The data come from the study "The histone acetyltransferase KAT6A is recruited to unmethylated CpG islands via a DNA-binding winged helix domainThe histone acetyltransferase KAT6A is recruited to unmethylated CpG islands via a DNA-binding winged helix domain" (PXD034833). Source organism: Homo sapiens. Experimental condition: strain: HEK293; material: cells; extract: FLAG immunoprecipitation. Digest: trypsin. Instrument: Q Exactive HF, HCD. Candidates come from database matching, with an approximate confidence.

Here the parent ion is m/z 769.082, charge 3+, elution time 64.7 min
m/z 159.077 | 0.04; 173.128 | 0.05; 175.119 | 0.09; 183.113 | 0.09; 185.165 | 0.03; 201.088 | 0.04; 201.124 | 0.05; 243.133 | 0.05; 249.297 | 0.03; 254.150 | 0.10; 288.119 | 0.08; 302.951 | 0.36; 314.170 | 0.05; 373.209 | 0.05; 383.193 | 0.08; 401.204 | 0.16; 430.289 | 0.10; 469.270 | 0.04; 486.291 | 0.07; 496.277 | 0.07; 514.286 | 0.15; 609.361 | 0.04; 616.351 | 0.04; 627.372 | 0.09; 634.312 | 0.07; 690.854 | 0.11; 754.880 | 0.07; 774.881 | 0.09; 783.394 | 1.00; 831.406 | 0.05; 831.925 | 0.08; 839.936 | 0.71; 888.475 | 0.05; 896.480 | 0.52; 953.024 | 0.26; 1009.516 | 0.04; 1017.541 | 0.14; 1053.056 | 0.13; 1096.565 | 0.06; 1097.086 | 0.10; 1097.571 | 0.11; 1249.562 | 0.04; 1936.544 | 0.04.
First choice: LSAELLLGQLNAEHAEADVRR
Estimated confidence: near certain, 99%
Cleavages seen: 13 of 20 | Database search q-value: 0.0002
Matched peaks: y1 = 175.119 | y3 = 430.289 | y5 = 616.351 | y11^2+ = 634.312 | y12^2+ = 690.854 | y13^2+ = 754.880 | y14^2+ = 783.394 | y15^2+ = 839.936 | y16^2+ = 896.480 | y17^2+ = 953.024 | y18^2+ = 1017.541 | y19^2+ = 1053.056 | y20^2+ = 1096.565 | b2 = 201.124 | b4 = 401.204 | b5 = 514.286 | b6 = 627.372 | y14-NH3^2+ = 774.881 | b2-H2O = 183.113 | b3-H2O = 254.150 | b4-H2O = 383.193 | b5-H2O = 496.277 | b6-H2O = 609.361 | a2 = 173.128 | a4 = 373.209 | a5 = 486.291 | int SA = 159.077 | int AE = 201.088 | int EL = 243.133 | int SAE = 288.119 | int AEL = 314.170